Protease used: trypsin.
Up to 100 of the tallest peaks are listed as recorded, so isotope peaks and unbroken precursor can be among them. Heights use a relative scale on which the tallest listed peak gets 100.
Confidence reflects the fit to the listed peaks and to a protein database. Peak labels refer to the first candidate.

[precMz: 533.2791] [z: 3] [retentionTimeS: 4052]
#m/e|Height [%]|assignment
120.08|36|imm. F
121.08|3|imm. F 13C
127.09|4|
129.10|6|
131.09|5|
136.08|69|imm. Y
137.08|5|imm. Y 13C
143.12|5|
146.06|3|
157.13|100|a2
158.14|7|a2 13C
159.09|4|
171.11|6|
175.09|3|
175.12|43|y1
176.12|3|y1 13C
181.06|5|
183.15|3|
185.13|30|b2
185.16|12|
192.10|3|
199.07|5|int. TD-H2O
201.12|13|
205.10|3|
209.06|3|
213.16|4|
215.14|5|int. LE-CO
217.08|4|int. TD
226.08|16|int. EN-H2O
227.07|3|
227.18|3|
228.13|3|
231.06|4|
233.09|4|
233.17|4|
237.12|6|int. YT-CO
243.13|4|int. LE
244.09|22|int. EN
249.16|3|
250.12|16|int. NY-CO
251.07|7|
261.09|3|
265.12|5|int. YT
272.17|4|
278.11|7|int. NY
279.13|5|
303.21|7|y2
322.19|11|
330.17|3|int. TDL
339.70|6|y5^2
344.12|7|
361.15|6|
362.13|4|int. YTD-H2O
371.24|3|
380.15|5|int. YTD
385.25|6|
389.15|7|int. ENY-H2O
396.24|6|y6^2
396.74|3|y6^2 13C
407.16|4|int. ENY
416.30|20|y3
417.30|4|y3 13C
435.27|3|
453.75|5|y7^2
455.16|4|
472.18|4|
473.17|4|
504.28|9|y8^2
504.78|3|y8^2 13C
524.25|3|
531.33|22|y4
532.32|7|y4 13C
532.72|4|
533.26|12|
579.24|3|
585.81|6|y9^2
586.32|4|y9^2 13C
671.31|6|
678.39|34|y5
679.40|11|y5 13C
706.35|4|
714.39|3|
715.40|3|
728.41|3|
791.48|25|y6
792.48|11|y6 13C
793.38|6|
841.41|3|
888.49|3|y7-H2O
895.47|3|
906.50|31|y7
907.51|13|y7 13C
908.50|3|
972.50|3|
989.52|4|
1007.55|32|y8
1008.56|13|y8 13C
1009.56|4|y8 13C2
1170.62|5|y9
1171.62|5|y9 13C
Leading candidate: ALENYTDLFDIKR
Confidence: 0.99
Competing matches: n/a
Mods: none; Formula: C72H112N18O23; Calculated monoisotopic mass: 1596.8148 Da; Mass error: +0.4 ppm; Cleavages seen: 10 of 12; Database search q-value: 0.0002; Organism: Salpingoeca rosetta; Precursor neutral mass: 1596.815 Da